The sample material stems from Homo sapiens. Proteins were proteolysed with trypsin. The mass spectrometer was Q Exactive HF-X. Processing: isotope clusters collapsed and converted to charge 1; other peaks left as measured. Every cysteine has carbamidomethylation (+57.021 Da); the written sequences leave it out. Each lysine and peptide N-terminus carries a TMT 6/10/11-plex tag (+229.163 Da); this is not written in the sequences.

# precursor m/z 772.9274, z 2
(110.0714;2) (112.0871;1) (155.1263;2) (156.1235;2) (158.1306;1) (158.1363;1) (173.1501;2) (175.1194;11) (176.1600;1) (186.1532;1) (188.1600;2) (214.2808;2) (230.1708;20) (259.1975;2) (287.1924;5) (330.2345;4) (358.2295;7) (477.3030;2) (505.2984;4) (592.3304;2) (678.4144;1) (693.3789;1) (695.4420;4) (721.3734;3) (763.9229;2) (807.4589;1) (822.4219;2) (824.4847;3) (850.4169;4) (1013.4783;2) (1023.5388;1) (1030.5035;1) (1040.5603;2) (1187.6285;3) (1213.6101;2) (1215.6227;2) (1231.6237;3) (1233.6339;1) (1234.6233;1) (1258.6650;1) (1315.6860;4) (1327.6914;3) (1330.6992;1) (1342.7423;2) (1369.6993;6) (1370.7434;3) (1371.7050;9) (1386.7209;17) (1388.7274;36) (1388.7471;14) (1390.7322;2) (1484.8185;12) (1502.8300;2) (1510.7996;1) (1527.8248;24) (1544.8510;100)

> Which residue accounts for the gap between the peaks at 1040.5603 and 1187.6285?
That is a gap of 147.0682, so it matches phenylalanine (F) (residue mass 147.0684).

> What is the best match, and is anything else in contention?
GAFSEEYKR (0.99)

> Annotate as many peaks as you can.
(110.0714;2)[none] (112.0871;1)[immonium R-NH3] (155.1263;2)[none] (156.1235;2)[none] (158.1306;1)[none] (158.1363;1)[none] (173.1501;2)[none] (175.1194;11)[y1] (176.1600;1)[none] (186.1532;1)[none] (188.1600;2)[none] (214.2808;2)[none] (230.1708;20)[intact tag] (259.1975;2)[a1] (287.1924;5)[b1] (330.2345;4)[a2] (358.2295;7)[b2] (477.3030;2)[a3] (505.2984;4)[b3] (592.3304;2)[b4] (678.4144;1)[y3-NH3] (693.3789;1)[a5] (695.4420;4)[y3] (721.3734;3)[b5] (763.9229;2)[parent-H2O++] (807.4589;1)[y4-NH3] (822.4219;2)[a6] (824.4847;3)[y4] (850.4169;4)[b6] (1013.4783;2)[b7] (1023.5388;1)[y6-NH3] (1030.5035;1)[none] (1040.5603;2)[y6] (1187.6285;3)[y7] (1213.6101;2)[none] (1215.6227;2)[none] (1231.6237;3)[none] (1233.6339;1)[none] (1234.6233;1)[none] (1258.6650;1)[y8] (1315.6860;4)[none] (1327.6914;3)[none] (1330.6992;1)[none] (1342.7423;2)[a8] (1369.6993;6)[none] (1370.7434;3)[b8] (1371.7050;9)[none] (1386.7209;17)[none] (1388.7274;36)[none] (1388.7471;14)[none] (1390.7322;2)[none] (1484.8185;12)[none] (1502.8300;2)[none] (1510.7996;1)[none] (1527.8248;24)[none] (1544.8510;100)[parent]

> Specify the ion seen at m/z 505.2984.
Peak at m/z 505.2984, assigned b3: the first 3 residues (GAF), charge 1+.

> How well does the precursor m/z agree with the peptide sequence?
The calculated m/z equals 772.9273; accordingly, the error equals +0.1 ppm.

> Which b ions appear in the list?
b1, b2, b3, b4, b5, b6, b7 and b8.

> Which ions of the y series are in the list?
y1, y3, y4, y6, y7 and y8.